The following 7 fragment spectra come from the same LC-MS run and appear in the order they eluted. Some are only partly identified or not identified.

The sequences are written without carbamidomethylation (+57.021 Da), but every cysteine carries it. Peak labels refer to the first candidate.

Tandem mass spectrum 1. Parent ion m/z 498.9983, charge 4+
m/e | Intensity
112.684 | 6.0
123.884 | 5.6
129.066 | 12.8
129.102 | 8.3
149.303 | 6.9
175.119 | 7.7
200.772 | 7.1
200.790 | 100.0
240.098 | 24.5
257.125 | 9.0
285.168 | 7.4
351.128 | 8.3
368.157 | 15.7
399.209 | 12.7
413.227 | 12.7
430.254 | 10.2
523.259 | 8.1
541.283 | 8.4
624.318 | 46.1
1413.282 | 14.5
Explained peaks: 175.119 y1 +R | 399.209 y3 +SH | 624.318 y5 +PQ | 285.168 b2 +RQ | 413.227 b3 +Q | 541.283 b4 +Q
Best candidate: RQQQQQQQQSTPQSHR [highly likely]
Calculated monoisotopic mass: 1991.9634 Da
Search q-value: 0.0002
Order not shown by the fragments: R1-Q2, Q5-T11, P12-Q13, S14-H15

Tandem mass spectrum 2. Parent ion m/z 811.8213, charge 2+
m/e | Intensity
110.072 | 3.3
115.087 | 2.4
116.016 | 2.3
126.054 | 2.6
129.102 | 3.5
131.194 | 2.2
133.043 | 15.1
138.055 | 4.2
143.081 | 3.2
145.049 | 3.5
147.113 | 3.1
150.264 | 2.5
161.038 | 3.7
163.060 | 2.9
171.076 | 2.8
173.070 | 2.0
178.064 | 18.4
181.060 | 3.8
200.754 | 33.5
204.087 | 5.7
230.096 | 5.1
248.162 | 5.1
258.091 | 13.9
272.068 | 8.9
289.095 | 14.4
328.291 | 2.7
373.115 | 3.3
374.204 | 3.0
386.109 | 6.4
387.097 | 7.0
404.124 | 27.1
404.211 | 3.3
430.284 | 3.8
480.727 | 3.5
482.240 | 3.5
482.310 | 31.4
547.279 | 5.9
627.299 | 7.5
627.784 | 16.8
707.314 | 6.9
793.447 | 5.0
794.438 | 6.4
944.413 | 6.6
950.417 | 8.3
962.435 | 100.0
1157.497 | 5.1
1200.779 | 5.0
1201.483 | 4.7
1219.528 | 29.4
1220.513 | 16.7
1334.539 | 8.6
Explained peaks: 147.113 y1 +K | 248.162 y2 +T | 547.279 y5 +GQN | 707.314 y6 +C | 962.435 y9 +PGT | 1219.528 y11 +PC | 1334.539 y12 +D | 289.095 b2 +CQ | 404.124 b3 +D | 129.102 y1-H2O | 944.413 y9-H2O | 272.068 b2-NH3 | 386.109 b3-H2O | 387.097 b3-NH3 | 133.043 a1 | 230.096 internal-PC-CO | 258.091 internal-PC
Best candidate: CQDPCPGTCGQNTK [almost certain]
Calculated monoisotopic mass: 1621.6283 Da
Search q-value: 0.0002
Order not shown by the fragments: C1-Q2, P4-C5, P6-T8, G10-N12

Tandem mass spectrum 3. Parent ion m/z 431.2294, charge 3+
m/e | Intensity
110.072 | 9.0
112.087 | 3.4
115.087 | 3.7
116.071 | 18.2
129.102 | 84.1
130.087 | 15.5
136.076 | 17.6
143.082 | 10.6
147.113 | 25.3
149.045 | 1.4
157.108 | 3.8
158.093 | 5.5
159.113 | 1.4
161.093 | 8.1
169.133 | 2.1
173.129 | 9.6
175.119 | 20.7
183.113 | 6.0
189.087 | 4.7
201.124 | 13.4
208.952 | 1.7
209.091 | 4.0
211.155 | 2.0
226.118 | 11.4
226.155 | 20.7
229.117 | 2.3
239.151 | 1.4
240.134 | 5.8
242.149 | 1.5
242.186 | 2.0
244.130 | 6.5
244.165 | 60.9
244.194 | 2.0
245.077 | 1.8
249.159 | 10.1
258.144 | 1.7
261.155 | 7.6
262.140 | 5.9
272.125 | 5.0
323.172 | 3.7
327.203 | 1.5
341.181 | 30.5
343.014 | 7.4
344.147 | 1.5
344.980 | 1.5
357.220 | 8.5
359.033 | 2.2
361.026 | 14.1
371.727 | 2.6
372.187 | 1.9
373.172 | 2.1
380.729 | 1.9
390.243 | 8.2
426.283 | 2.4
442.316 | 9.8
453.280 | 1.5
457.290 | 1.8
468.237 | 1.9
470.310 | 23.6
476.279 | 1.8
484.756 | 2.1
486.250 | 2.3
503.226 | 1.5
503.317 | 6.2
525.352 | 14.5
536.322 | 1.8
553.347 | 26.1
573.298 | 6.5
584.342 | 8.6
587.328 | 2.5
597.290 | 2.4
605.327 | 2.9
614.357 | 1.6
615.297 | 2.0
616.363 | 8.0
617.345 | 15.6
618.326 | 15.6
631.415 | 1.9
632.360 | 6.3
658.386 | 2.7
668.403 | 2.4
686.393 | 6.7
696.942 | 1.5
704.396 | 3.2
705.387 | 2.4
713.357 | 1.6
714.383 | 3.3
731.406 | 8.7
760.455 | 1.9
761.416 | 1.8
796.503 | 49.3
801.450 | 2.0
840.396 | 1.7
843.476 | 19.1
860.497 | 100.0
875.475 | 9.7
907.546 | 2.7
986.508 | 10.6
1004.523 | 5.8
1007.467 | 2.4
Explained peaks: 147.113 y1 +K | 262.140 y2 +D | 503.317 y4 +LK | 631.415 y5 +K | 760.455 y6 +E | 380.729 y6 2+ | 875.475 y7 +D | 1004.523 y8 +E | 189.087 b2 +ST | 129.102 y1-H2O | 130.087 y1-NH3 | 244.130 y2-H2O | 371.727 y6-H2O 2+ | 986.508 y8-H2O | 161.093 a2
Best candidate: STVEDEKLKDK [highly likely]
Calculated monoisotopic mass: 1290.6667 Da
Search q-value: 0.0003
Order not shown by the fragments: S1-T2, L8-K9

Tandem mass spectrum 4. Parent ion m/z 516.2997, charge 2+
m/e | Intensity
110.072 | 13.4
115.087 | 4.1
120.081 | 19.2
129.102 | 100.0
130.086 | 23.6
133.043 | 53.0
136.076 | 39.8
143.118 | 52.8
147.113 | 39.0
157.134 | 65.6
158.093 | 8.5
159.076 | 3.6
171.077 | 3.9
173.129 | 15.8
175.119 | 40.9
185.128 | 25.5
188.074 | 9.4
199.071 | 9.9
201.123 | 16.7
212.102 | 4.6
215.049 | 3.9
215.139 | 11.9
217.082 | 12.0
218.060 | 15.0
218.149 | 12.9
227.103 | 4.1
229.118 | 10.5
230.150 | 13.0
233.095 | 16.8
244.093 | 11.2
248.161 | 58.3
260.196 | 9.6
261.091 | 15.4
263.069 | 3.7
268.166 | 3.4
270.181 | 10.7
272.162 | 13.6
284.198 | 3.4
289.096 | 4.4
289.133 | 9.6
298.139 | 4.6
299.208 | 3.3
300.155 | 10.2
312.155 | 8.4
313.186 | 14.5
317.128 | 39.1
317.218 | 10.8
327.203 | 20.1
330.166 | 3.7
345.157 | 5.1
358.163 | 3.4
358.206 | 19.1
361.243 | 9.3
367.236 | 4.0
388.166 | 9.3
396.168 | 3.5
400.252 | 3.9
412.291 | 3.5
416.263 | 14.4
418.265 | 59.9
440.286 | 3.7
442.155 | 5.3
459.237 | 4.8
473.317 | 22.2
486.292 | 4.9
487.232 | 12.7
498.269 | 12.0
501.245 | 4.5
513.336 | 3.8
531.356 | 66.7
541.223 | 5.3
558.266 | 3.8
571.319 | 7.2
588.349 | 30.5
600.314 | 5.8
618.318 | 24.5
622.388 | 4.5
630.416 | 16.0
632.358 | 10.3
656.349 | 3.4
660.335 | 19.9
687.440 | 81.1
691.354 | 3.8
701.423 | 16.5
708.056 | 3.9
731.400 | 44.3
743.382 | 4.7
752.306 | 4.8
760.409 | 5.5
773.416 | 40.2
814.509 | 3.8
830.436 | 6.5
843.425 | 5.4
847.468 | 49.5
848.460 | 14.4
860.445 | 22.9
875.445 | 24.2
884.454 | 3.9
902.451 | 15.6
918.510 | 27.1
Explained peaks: 147.113 y1 +K | 248.161 y2 +T | 361.243 y3 +I | 418.265 y4 +G | 531.356 y5 +I | 630.416 y6 +V | 687.440 y7 +G | 847.468 y8 +C | 918.510 y9 +A | 185.128 b2 +LA | 345.157 b3 +C | 501.245 b5 +GV | 129.102 y1-H2O | 130.086 y1-NH3 | 230.150 y2-H2O | 400.252 y4-H2O | 513.336 y5-H2O | 830.436 y8-NH3 | 157.134 a2 | 270.181 internal-GVI | 272.162 internal-GIT | 284.198 internal-IGI | 289.096 internal-ACG | 317.128 internal-CGV | 327.203 internal-GVIG | 388.166 internal-ACGV | 133.043 imm C(cam)
Best candidate: LACGVIGITK [almost certain]
Calculated monoisotopic mass: 1030.5845 Da
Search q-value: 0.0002
Order not shown by the fragments: none

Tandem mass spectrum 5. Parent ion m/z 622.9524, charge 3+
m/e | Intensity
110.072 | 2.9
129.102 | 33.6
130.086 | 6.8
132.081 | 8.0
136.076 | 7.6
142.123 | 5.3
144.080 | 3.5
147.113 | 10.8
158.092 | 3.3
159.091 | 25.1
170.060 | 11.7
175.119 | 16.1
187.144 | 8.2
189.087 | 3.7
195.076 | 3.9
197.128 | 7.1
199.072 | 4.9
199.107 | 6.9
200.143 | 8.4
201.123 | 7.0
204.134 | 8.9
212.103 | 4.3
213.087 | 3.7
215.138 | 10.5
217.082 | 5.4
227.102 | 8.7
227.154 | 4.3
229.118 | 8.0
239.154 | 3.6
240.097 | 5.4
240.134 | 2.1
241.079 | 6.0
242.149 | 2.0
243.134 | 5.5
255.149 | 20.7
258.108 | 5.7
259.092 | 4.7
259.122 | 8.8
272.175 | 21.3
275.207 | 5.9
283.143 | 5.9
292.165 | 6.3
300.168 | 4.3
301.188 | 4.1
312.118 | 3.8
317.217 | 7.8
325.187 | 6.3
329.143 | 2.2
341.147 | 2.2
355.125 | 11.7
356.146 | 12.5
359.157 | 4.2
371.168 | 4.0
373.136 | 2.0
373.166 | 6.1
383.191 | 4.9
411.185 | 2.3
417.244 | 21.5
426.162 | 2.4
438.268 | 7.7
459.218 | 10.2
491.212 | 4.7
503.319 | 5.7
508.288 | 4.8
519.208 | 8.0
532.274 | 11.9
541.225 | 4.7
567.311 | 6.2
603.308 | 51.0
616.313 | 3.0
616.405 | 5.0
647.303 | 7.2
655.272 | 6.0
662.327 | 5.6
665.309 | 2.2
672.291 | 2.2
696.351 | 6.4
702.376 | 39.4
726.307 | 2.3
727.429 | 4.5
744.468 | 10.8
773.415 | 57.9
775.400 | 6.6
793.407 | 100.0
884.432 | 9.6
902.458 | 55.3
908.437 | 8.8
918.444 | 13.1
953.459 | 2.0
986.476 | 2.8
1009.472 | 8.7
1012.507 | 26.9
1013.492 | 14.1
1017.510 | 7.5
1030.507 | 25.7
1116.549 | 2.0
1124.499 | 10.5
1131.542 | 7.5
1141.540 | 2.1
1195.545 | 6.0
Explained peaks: 147.113 y1 +K | 275.207 y2 +K | 438.268 y3 +Y | 567.311 y4 +E | 696.351 y5 +E | 793.407 y6 +P | 908.437 y7 +D | 1009.472 y8 +T | 1124.499 y9 +D | 1195.545 y10 +A | 300.168 b2 +WL | 672.291 b5 +EEN | 129.102 y1-H2O | 130.086 y1-NH3 | 775.400 y6-H2O | 655.272 b5-NH3 | 726.307 b6-NH3 | 272.175 a2 | 355.125 internal-EEN-H2O | 356.146 internal-PEE | 373.136 internal-EEN | 519.208 internal-PEEY | 647.303 internal-PEEYK | 136.076 imm Y | 159.091 imm W
Best candidate: WLEENADTDPEEYKK [almost certain]
Calculated monoisotopic mass: 1865.8319 Da
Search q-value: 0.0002
Order not shown by the fragments: W1-L2, E3-N5

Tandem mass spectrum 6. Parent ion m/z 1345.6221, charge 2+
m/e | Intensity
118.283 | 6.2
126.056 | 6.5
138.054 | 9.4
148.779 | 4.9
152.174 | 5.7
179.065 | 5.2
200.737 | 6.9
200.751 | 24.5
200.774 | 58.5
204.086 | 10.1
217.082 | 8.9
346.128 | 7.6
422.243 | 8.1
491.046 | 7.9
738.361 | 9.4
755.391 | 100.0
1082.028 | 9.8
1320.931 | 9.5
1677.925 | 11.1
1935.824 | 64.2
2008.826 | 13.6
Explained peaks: 755.391 y7 | 217.082 b2 +SE | 346.128 b3 +E | 1935.824 b18 | 738.361 y7-NH3 | 422.243 internal-PPVQ
Best candidate: SEEVGESGSKVDRPEGYEPPVQESV [about even]

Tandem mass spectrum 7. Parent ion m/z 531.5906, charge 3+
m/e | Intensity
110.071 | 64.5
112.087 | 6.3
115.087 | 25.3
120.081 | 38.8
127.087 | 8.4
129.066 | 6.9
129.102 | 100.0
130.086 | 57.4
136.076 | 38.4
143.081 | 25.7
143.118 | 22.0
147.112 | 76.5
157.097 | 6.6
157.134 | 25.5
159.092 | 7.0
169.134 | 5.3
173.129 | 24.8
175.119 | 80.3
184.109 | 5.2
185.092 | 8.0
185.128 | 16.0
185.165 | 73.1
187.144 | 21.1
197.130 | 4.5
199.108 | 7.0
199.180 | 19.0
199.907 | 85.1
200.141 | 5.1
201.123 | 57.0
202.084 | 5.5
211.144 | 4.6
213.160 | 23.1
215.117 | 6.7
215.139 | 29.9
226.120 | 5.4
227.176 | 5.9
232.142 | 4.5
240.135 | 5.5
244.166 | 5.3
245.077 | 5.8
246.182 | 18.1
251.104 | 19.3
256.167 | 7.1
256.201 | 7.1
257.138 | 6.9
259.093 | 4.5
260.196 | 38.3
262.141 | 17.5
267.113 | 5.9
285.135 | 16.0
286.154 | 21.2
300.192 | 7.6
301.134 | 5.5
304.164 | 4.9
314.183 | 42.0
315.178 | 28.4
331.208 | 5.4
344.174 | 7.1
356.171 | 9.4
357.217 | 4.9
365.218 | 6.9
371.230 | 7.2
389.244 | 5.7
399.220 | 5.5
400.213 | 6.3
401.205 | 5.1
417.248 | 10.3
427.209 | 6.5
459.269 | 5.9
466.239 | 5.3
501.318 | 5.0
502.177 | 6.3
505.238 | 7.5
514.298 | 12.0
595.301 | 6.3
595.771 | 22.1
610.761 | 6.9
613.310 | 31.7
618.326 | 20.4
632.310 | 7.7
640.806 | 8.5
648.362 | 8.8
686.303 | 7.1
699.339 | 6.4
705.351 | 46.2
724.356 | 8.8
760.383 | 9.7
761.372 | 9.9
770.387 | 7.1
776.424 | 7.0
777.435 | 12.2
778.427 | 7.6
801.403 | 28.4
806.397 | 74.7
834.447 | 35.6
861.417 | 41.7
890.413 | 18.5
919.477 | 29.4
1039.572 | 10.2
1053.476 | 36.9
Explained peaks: 147.112 y1 +K | 260.196 y2 +I | 389.244 y3 +E | 761.372 y6 +ENE | 890.413 y7 +E | 1053.476 y8 +Y | 595.771 y9 2+ +H | 185.128 b2 +LA | 256.167 b3 +A | 129.102 y1-H2O | 130.086 y1-NH3 | 371.230 y3-H2O | 157.134 a2 | 356.171 internal-AFH | 427.209 internal-AAFH | 502.177 internal-EENE | 110.071 imm H | 120.081 imm F | 136.076 imm Y
Best candidate: LAAFHYEENEEIK [almost certain]
Calculated monoisotopic mass: 1591.7518 Da
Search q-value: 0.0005
Order not shown by the fragments: L1-A2, E8-E10

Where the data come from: Material from Apis mellifera was analysed. Peptides were produced with trypsin as the protease. What were the spectra measured on? Q Exactive.